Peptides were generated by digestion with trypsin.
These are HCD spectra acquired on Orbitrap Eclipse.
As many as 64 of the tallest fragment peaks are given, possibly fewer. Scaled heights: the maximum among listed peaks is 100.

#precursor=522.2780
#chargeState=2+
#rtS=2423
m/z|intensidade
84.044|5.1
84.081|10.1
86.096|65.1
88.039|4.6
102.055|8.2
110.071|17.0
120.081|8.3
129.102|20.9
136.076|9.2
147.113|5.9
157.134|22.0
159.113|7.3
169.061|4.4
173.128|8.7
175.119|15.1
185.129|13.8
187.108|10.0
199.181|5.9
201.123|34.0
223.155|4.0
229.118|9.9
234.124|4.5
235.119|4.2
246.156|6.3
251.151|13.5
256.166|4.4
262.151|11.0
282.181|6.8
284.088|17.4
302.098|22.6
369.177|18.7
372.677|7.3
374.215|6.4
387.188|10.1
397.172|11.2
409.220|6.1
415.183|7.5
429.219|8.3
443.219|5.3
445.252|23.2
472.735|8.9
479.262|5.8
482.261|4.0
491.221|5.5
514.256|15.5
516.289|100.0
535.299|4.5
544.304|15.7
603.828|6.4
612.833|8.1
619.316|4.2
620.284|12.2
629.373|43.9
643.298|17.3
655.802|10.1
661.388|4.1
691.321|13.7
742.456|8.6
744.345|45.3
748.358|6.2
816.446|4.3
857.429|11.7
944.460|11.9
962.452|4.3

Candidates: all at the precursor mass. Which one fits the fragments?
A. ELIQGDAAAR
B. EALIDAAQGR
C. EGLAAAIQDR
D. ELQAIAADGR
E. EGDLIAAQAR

Pick E, EGDLIAAQAR.

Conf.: 99%
Marked peaks: 516.289 is y5, 86.096 is imm(L/I), 629.373 is y6, 445.252 is y4, 302.098 is b3, 284.088 is b3-H2O, 175.119 is y1, 397.172 is b4-H2O, 387.188 is a4, 742.456 is y7, 102.055 is a1, 415.183 is b4, 374.215 is y3, 246.156 is y2, 84.044 is imm(E-H2O), 88.039 is imm(D), 256.166 is internal IAA, 169.061 is b2-H2O
Likely co-fragmented peptide: VSITEAMHR, 2+, precursor 522.27. Ions: 187.108 is b2, 443.219 is y3, 514.256 is y4, 643.298 is y5, 744.345 is y6, 857.429 is y7, 944.460 is y8